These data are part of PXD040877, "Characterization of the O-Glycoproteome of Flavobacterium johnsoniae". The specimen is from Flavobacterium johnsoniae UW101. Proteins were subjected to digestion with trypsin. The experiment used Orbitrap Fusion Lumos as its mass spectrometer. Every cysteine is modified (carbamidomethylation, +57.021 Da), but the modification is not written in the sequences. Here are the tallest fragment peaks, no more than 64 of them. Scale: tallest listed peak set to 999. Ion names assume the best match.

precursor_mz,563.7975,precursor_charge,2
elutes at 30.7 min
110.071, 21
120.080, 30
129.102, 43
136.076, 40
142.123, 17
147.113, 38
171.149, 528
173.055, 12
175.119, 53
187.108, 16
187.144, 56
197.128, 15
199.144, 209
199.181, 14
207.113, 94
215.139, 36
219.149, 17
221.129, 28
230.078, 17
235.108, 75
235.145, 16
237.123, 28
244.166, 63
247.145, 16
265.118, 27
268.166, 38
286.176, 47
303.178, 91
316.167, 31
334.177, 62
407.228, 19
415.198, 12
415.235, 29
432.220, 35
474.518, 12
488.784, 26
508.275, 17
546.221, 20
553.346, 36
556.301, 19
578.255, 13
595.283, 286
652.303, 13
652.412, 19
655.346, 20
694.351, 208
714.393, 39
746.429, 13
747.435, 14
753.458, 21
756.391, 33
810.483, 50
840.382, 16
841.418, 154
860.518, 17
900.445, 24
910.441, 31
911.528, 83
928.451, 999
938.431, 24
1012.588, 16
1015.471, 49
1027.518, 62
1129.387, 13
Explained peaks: 120.08 immonium F; 136.08 immonium Y; 171.15 a2; 175.12 y1; 187.11 int VS; 199.14 b2; 207.11 int SF-CO; 219.15 int FV-CO; 235.11 int SF; 247.15 int FV; 268.17 b3-H2O; 286.18 b3; 303.18 y3; 316.17 int VSF-H2O; 334.18 int VSF; 415.20 y4-NH3; 415.24 b4-H2O; 432.22 y4; 578.26 y5-NH3; 595.28 y5; 694.35 y6; 841.42 y7; 910.44 y8-H2O; 928.45 y8; 1027.52 y9
Top hit: VVSFVYEGAR (0.99)
Monoisotopic mass: 1125.5819 Da; Backbone bonds with an ion: 8 of 9; Source protein: YD repeat-containing protein (Fjoh_1170, A5FKR2); Location: 118-127; Protein's organism: Flavobacterium johnsoniae; Measured neutral mass: 1125.580 Da